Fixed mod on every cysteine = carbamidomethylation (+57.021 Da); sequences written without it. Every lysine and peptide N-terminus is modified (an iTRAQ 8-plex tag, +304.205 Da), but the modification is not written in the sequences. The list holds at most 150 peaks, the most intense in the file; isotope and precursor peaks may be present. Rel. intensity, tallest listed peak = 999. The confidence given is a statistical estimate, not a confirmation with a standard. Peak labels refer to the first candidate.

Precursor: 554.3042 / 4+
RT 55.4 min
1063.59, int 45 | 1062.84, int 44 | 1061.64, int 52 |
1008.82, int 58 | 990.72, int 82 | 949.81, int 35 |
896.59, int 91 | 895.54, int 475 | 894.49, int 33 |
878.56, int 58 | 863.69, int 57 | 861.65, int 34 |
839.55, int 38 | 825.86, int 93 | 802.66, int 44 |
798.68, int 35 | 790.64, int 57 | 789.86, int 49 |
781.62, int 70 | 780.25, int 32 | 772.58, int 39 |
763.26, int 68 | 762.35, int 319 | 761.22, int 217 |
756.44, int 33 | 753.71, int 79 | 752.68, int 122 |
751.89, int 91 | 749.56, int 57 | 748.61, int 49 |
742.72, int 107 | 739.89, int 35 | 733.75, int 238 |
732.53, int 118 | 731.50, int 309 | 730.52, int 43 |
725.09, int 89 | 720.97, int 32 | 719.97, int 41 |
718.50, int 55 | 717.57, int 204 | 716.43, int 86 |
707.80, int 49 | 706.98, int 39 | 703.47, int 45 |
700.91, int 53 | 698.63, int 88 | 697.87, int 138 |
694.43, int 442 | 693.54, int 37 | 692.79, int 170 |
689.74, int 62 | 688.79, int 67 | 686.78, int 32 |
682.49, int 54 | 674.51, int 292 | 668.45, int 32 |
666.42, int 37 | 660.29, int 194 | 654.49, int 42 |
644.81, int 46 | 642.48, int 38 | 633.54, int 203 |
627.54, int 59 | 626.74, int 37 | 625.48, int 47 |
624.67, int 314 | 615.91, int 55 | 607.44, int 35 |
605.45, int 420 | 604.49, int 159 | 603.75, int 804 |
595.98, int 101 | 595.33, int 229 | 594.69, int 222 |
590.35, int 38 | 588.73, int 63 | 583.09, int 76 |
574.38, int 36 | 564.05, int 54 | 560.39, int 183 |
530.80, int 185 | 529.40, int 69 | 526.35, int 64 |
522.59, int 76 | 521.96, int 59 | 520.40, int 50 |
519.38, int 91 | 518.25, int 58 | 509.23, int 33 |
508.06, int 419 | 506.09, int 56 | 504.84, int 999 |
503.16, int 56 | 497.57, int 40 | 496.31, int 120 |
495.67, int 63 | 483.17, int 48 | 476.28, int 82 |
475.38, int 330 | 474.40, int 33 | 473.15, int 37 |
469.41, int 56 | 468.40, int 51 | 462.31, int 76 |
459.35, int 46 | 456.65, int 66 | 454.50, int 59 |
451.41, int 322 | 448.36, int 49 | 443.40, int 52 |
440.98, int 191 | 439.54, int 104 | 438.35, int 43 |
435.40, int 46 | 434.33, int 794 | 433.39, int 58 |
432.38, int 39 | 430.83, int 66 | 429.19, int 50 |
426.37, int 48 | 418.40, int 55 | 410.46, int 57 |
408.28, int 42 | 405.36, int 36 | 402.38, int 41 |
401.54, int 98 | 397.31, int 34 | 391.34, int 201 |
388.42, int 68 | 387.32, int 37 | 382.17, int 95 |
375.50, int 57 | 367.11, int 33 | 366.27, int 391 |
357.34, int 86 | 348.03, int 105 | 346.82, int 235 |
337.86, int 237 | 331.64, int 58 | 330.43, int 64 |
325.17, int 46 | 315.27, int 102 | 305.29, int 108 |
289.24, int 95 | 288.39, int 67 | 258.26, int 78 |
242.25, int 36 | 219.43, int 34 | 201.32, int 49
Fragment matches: none
Proposed peptide: not identified
Measured neutral mass: 2213.188 Da

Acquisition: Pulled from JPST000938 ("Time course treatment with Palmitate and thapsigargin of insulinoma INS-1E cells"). The sample comes from Rattus rattus. Experimental condition: material: INS-1E insulinoma cells; strain: INS-1E. Digestion: trypsin. The mass spectrometer used was LTQ Orbitrap Velos, with CID as the fragmentation method. Fragment m/z values are accurate only to about 0.5.